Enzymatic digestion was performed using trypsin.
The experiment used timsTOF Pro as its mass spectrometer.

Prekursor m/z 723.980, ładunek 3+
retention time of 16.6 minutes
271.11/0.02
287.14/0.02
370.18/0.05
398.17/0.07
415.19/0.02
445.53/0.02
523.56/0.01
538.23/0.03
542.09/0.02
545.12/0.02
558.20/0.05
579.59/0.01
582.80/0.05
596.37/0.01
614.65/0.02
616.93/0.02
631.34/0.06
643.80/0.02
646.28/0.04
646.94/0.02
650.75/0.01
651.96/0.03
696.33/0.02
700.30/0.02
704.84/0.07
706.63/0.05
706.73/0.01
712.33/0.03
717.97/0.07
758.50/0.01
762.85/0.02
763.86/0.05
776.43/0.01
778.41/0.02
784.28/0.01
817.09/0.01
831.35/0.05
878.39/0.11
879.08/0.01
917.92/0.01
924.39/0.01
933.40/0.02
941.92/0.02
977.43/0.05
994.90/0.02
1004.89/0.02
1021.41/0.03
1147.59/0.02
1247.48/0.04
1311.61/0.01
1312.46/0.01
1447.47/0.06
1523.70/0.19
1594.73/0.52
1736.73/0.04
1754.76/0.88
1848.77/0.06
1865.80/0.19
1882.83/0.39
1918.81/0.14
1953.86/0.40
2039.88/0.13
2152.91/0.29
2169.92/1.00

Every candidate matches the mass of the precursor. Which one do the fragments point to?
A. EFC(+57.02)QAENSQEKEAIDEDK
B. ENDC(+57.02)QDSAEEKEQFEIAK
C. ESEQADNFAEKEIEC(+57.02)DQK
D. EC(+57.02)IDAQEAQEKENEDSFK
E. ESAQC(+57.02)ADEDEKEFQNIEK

The answer is E. Matched b and y ions by option: 0 for A, 2 for B, 2 for C, 0 for D and 11 for E.

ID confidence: confident, 99%
Fragment annotation:
  631.34 y5
  778.41 y6
  582.80 y9 2+
  704.84 y11 2+
  1523.70 y12
  1594.73 y13
  1754.76 y14
  1882.83 y15
  941.92 y15 2+
  1953.86 y16
  977.43 y16 2+
  651.96 y16 3+
  696.33 y11-NH3 2+
  1736.73 y14-H2O
  1865.80 y15-NH3
  933.40 y15-NH3 2+
  398.17 b4-H2O
  558.20 b5-H2O
  717.97 prec-H2O 3+